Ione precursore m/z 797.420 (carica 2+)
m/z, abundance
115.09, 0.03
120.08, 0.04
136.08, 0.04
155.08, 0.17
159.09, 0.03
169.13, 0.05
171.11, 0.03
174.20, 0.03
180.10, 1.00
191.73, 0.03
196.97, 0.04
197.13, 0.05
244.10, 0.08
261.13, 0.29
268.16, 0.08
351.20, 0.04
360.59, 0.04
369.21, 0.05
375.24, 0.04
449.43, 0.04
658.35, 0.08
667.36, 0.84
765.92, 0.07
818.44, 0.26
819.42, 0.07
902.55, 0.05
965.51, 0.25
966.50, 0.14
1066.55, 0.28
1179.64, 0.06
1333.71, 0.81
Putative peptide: LM(ox)PGLTFSNELISR (strong, 90%)
Chemical formula: C70H116N18O22S | Theoretical neutral mass: 1592.8232 Da | Measured neutral mass: 1592.825 Da | Residues whose order the peaks leave open: L1-M2, P3-G4, S8-L11, I12-R14
Fragment annotation: 120.08: immonium F | 155.08: internal PG | 171.11: internal GL | 197.13: b2-64 | 261.13: b2 | 268.16: internal PGL | 351.20: b4-64 | 369.21: internal PGLT | 375.24: y3 | 658.35: y12-18(2+) | 667.36: y12(2+) | 818.44: y7 | 965.51: y8 | 1066.55: y9 | 1179.64: y10 | 1333.71: y12

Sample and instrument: The sample originates from Homo sapiens. Spectra were acquired by HCD fragmentation.